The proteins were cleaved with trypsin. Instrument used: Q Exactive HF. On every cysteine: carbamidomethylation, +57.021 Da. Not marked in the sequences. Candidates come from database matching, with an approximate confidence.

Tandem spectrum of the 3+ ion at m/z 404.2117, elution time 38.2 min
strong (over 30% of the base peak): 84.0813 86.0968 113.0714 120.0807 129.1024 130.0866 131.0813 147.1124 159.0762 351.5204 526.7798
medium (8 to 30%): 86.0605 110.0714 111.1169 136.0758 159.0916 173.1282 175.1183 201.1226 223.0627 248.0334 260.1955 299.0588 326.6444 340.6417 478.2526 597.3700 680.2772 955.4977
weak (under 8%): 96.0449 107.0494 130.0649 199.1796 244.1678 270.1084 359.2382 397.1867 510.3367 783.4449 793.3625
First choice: GTPGDWSHIIK (prob. 0.99)
Modifications: none | Formula: C55H83N15O16 | Theoretical neutral mass: 1209.6142 Da | Error: -0.8 ppm | Backbone bonds with an ion: 7 of 10 | Observed mass: 1209.613 Da
Annotated peaks:
84.0813	imm. K-NH3
86.0968	imm. L/I
110.0714	imm. H
129.1024	y1-H2O
130.0866	y1-NH3
131.0813	a2
147.1124	y1
159.0762	b2
159.0916	imm. W
260.1955	y2
270.1084	internal PGD
351.5204	y9^3+
478.2526	y8^2+
510.3367	y4
526.7798	y9^2+
597.3700	y5
680.2772	internal PGDWSH
783.4449	y6
955.4977	y8